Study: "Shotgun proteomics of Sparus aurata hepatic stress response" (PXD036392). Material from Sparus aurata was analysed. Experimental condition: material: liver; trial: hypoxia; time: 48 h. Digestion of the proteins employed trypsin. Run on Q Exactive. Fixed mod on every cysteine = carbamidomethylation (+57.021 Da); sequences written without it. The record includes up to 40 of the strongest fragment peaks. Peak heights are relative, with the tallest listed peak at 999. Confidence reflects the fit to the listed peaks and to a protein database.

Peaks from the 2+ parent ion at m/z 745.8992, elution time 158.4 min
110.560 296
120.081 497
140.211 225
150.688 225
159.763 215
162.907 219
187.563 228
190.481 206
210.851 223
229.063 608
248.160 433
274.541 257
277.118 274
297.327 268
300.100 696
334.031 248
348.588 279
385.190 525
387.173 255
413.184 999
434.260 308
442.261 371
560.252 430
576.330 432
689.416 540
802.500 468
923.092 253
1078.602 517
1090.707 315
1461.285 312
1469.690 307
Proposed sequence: MN[Ammonia-loss]AIFEIIAASVTK 0.70 / anything else 0.30
Precursor neutral mass: 1489.784 Da
Annotation: 120.081 = immonium F; 229.063 = b2; 248.160 = y2; 277.118 = FE internal; 300.100 = b3; 385.190 = a4; 413.184 = b4; 434.260 = y4; 560.252 = b5; 576.330 = y6; 689.416 = y7; 802.500 = y8; 1078.602 = y10